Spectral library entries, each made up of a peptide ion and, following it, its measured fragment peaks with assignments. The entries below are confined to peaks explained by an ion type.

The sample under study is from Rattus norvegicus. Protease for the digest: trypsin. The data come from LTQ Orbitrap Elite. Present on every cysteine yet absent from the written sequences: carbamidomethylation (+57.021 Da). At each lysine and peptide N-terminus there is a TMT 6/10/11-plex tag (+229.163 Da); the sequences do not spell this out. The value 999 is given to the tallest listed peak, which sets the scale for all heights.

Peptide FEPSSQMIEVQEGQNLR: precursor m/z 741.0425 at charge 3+
Mz: 101.071 rel: 177 ann: Q immonium
Mz: 104.053 rel: 373 ann: M immonium
Mz: 120.080 rel: 72 ann: F immonium
Mz: 175.119 rel: 365 ann: y1
Mz: 198.087 rel: 83 ann: internal SQ-H2O
Mz: 216.098 rel: 100 ann: internal SQ
Mz: 228.134 rel: 130 ann: internal VQ
Mz: 230.170 rel: 793 ann: tag ion
Mz: 243.134 rel: 136 ann: internal IE
Mz: 258.108 rel: 70 ann: internal QE
Mz: 271.177 rel: 66 ann: y2-NH3
Mz: 288.203 rel: 92 ann: y2
Mz: 377.240 rel: 133 ann: b1
Mz: 385.221 rel: 88 ann: y3-NH3
Mz: 400.184 rel: 84 ann: internal PSSQ
Mz: 402.245 rel: 138 ann: y3
Mz: 413.713 rel: 112 ann: y7-H2O++
Mz: 506.281 rel: 789 ann: b2
Mz: 587.326 rel: 519 ann: y5
Mz: 662.376 rel: 92 ann: a4
Mz: 672.361 rel: 138 ann: b4-H2O
Mz: 690.368 rel: 325 ann: b4
Mz: 716.370 rel: 546 ann: y6
Mz: 749.408 rel: 83 ann: a5
Mz: 759.383 rel: 213 ann: b5-H2O
Mz: 777.398 rel: 244 ann: b5
Mz: 844.426 rel: 607 ann: y7
Mz: 905.457 rel: 999 ann: b6
Mz: 943.495 rel: 402 ann: y8
Mz: 1036.498 rel: 595 ann: b7
Mz: 1072.538 rel: 562 ann: y9
Mz: 1185.624 rel: 233 ann: y10
Estimated confidence: 0.99

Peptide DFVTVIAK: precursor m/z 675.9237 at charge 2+
Mz: 120.081 rel: 66 ann: F immonium
Mz: 230.170 rel: 999 ann: tag ion
Mz: 345.197 rel: 165 ann: b1
Mz: 376.275 rel: 346 ann: y1
Mz: 447.313 rel: 84 ann: y2
Mz: 464.272 rel: 61 ann: a2
Mz: 492.266 rel: 109 ann: b2
Mz: 560.401 rel: 72 ann: y3
Mz: 563.344 rel: 36 ann: a3
Mz: 591.334 rel: 99 ann: b3
Mz: 659.473 rel: 56 ann: y4
Mz: 667.420 rel: 35 ann: parent-NH3++
Mz: 692.391 rel: 64 ann: b4
Mz: 760.523 rel: 70 ann: y5
Mz: 791.462 rel: 61 ann: b5
Mz: 904.547 rel: 46 ann: b6
Estimated confidence: 0.99

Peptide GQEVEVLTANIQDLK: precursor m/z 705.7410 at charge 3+
Mz: 102.055 rel: 123 ann: E immonium
Mz: 230.170 rel: 999 ann: tag ion
Mz: 376.275 rel: 690 ann: y1
Mz: 489.360 rel: 319 ann: y2
Mz: 544.295 rel: 257 ann: b3
Mz: 604.386 rel: 265 ann: y3
Mz: 643.365 rel: 180 ann: b4
Mz: 715.425 rel: 121 ann: y4-NH3
Mz: 732.448 rel: 385 ann: y4
Mz: 744.415 rel: 123 ann: a5
Mz: 772.402 rel: 716 ann: b5
Mz: 786.461 rel: 118 ann: y12++
Mz: 845.543 rel: 140 ann: y5
Mz: 871.472 rel: 426 ann: b6
Mz: 959.591 rel: 120 ann: y6
Mz: 984.571 rel: 135 ann: b7
Estimated confidence: 0.99

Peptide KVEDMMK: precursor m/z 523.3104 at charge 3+
Mz: 104.053 rel: 25 ann: M immonium
Mz: 230.170 rel: 999 ann: tag ion
Mz: 294.218 rel: 122 ann: b1++
Mz: 343.751 rel: 46 ann: b2++
Mz: 376.276 rel: 310 ann: y1
Mz: 408.273 rel: 124 ann: b3++
Mz: 465.787 rel: 637 ann: b4++
Mz: 507.316 rel: 161 ann: y2
Mz: 517.307 rel: 53 ann: parent-H2O+++
Mz: 531.306 rel: 120 ann: b5++
Mz: 587.427 rel: 44 ann: b1
Mz: 596.828 rel: 60 ann: b6++
Mz: 638.357 rel: 281 ann: y3
Mz: 753.385 rel: 101 ann: y4
Mz: 882.426 rel: 86 ann: y5
Mz: 930.567 rel: 96 ann: b4
Mz: 981.495 rel: 107 ann: y6
Mz: 1061.609 rel: 34 ann: b5
Estimated confidence: 0.99

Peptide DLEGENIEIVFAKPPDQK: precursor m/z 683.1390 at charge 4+
Mz: 101.071 rel: 186 ann: Q immonium
Mz: 102.055 rel: 179 ann: E immonium
Mz: 120.081 rel: 226 ann: F immonium
Mz: 230.170 rel: 999 ann: tag ion
Mz: 301.114 rel: 76 ann: internal GEN
Mz: 345.199 rel: 89 ann: b1
Mz: 376.276 rel: 838 ann: y1
Mz: 458.284 rel: 86 ann: b2
Mz: 487.309 rel: 113 ann: y2-NH3
Mz: 504.334 rel: 551 ann: y2
Mz: 585.866 rel: 197 ann: y6++
Mz: 587.323 rel: 237 ann: b3
Mz: 621.383 rel: 244 ann: y7++
Mz: 644.348 rel: 138 ann: b4
Mz: 694.919 rel: 345 ann: y8++
Mz: 716.420 rel: 98 ann: y4
Mz: 744.451 rel: 210 ann: y9++
Mz: 773.388 rel: 300 ann: b5
Mz: 801.005 rel: 128 ann: y10++
Mz: 813.467 rel: 673 ann: y5
Mz: 865.528 rel: 122 ann: y11++
Mz: 887.431 rel: 677 ann: b6
Mz: 1129.557 rel: 330 ann: b8
Estimated confidence: 0.99